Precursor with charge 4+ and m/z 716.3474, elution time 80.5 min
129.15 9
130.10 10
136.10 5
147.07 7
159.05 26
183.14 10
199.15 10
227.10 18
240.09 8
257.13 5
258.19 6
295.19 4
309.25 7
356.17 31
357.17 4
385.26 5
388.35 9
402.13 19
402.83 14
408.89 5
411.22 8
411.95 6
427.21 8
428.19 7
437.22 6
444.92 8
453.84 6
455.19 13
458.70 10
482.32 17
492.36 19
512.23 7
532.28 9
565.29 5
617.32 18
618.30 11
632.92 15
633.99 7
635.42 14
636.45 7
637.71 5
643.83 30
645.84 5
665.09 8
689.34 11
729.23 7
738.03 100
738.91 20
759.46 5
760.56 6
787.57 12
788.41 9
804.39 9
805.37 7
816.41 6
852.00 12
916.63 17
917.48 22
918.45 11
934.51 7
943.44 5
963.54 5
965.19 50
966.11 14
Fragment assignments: 147.07 y1 +K, 532.28 y4 +WAQ, 963.54 y7 +C[Carbamidomethyl]RD, 482.32 y7^2+, 632.92 y10^2+ +GED, 689.34 y11^2+ +L, 738.03 y12^2+ +P, 492.36 y12^3+, 787.57 y13^2+ +V, 852.00 y14^2+ +E, 916.63 y15^2+ +E, 965.19 y16^2+ +P, 643.83 y16^3+, 385.26 b3 +QQQ, 635.42 b5 +LH, 411.22 b6^2+ +W, 934.51 b7 +L, 130.10 y1-NH3, 258.19 y2-NH3, 240.09 b2-NH3, 617.32 b5-H2O, 804.39 b6-NH3, 917.48 b7-NH3, 129.15 y1-H2O or b2^2+, 159.05 imm W, 636.45 b5 M+1, 918.45 b7-NH3 M+1
First choice: QQQLHWLPEEVPLGEDC[Carbamidomethyl]RDWAQK
Probability correct: 0.80
Next best: QQQIHWLPEEVPLGEDC[Carbamidomethyl]RDWAQK [0.20]
The I/L forms fit the peaks equally well.

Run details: The study's record names Rhizobium sp. Leaf68 and Sphingomonas sp. Leaf257. Proteins were subjected to digestion with trypsin. The measurements used Orbitrap Fusion as the mass spectrometer and HCD for fragmentation. The fragment scans are low resolution (about ±0.5 m/z).